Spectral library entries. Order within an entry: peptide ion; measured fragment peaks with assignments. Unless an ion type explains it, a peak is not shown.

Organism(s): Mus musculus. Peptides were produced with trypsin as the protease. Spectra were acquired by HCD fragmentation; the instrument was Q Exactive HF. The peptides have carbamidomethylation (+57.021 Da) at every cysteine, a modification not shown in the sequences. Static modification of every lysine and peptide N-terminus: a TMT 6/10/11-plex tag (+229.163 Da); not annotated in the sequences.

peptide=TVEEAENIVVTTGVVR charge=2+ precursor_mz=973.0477
175.119|58 y1+
230.170|100 cleaved tag
257.161|21 y2-NH3+
303.223|30 a1+
331.218|84 b1+
359.193|6 internal-VTTG
402.292|20 a2+
430.288|26 b2+
531.328|13 y5+
559.328|39 b3+
632.372|18 y6+
660.376|16 a4+
688.372|41 b4+
731.440|12 y7+
759.408|31 b5+
830.509|14 y8+
860.456|16 a6+
888.450|39 b6+
1002.495|76 b7+
1057.635|18 y10+
1115.578|29 b8+
1186.677|11 y11+
1214.642|17 b9+
1257.714|18 y12+
1386.755|17 y13+
1515.797|14 b12+
1614.864|17 y15+
Estimated probability: 0.99

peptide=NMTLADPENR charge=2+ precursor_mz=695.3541
158.093|8 y1-NH3+
175.119|29 y1+
199.108|7 internal-PE-CO
227.103|11 internal-PE
230.170|31 cleaved tag
272.135|13 y2-NH3+
289.162|34 y2+
316.218|7 a1+
341.146|5 internal-PEN
344.213|16 b1+
447.259|7 a2+
475.254|11 b2+
498.231|17 y4-NH3+
515.258|100 y4+
548.306|4 a3+
576.302|19 b3+
661.392|4 a4+
689.385|13 b4+
760.422|6 b5+
875.450|19 b6+
Estimated probability: 0.99